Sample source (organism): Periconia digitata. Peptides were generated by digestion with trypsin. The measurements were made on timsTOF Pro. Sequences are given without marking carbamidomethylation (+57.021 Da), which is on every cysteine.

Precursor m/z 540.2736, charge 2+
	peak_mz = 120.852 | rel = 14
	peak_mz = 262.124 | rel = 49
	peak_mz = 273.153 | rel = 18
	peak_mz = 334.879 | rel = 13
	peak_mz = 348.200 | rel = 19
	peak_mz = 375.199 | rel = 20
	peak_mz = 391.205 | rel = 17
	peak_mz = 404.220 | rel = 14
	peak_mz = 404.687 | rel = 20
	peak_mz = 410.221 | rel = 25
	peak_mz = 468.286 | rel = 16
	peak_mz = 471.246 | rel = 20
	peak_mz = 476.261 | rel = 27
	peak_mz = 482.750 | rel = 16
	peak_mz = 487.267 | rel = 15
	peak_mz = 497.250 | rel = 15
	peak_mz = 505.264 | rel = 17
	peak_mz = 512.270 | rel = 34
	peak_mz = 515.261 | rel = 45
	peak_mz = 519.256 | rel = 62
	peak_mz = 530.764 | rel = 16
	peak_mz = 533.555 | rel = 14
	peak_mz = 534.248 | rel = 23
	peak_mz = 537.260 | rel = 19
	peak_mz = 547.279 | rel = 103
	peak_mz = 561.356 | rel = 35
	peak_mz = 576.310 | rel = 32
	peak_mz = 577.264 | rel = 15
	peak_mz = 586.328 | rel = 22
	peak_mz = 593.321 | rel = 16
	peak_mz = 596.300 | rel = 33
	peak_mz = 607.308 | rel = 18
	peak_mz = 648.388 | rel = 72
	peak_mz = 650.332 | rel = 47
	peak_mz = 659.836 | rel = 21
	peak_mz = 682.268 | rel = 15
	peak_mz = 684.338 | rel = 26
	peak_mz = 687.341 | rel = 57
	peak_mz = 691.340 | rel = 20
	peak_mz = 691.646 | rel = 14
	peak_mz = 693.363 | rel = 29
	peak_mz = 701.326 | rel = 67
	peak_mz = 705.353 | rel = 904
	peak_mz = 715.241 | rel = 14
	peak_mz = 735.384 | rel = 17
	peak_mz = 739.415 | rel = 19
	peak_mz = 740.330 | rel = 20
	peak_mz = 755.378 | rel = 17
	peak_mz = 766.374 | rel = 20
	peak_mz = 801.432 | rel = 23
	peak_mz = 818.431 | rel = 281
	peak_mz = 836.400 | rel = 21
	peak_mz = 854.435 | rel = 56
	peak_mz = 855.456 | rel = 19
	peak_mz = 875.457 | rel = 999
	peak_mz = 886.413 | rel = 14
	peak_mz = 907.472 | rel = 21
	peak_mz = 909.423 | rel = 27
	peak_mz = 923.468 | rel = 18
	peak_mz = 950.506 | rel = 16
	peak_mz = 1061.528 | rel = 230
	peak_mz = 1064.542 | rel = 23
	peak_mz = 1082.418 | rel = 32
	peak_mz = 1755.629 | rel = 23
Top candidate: GFGLGTWVDK - 90%
Mods: none | Elemental formula: C51H74N12O14 | Calculated mass: 1078.5447 Da | Error: -11.2 ppm | Share of listed intensity explained: 62% | Bonds covered: 4 of 9 | Species: Periconia digitata | Measured neutral mass: 1078.533 Da | Residues whose order the peaks leave open: G1-F2, G3-L4, G5-T6, W7-V8, D9-K10
Identified fragments: 375.20 (b(4)); 515.26 (b(6)-H2O); 547.28 (y(4)); 687.34 (y(6)-H2O); 701.33 (b(7)-H2O); 705.35 (y(6)); 818.43 (b(8)); 875.46 (y(8))